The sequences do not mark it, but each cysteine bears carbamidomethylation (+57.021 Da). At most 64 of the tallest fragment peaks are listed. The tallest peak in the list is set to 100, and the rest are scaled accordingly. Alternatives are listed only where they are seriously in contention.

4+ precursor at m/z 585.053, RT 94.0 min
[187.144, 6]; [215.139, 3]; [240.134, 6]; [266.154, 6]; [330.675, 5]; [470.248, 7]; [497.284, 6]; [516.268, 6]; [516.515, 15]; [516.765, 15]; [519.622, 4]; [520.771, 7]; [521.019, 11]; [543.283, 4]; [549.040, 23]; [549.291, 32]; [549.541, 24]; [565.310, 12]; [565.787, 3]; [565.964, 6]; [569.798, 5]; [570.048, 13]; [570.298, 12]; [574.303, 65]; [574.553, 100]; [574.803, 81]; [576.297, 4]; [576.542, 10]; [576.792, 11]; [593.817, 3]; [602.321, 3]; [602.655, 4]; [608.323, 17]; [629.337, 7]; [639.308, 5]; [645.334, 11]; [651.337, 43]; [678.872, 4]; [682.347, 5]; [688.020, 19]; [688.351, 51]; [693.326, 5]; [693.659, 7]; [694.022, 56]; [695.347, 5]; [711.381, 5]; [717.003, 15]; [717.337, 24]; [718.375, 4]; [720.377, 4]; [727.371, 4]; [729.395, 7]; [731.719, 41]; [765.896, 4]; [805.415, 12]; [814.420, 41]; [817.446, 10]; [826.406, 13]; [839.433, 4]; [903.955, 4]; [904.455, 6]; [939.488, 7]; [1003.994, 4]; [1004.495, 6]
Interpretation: [Carbamyl]-TLQEEHVTVAQLREEAERR, 0.70 / something unlisted, 0.30
Measured neutral mass: 2336.183 Da
Annotated peaks: 266.154 [y4^2], 330.675 [y5^2], 593.817 [y9^2], 629.337 [y10^2], 678.872 [y11^2], 729.395 [y12^2], 519.622 [y13^3], 565.310 [y14^3], 608.323 [y15^3], 651.337 [y16^3], 694.022 [y17^3], 520.771 [y17^4], 731.719 [y18^3], 549.040 [y18^4], 839.433 [b14^2], 903.955 [b15^2], 1003.994 [b17^2], 240.134 [b2-18], 688.351 [b12-17^2], 521.019 [y17^4+i], 549.291 [y18^4+i], 549.541 [y18^4+2i], 904.455 [b15^2+i], 1004.495 [b17^2+i]

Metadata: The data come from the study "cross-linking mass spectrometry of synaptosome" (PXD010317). Sample organism: Mus musculus. Sample details: run type: fraction series; strain: C57BL/6; material: hippocampus; extract: synaptosome fraction; treatment: DSSO cross-linking; fraction: SCX fraction 19. Digested with trypsin. Which instrument and fragmentation? LTQ Orbitrap Elite and CID.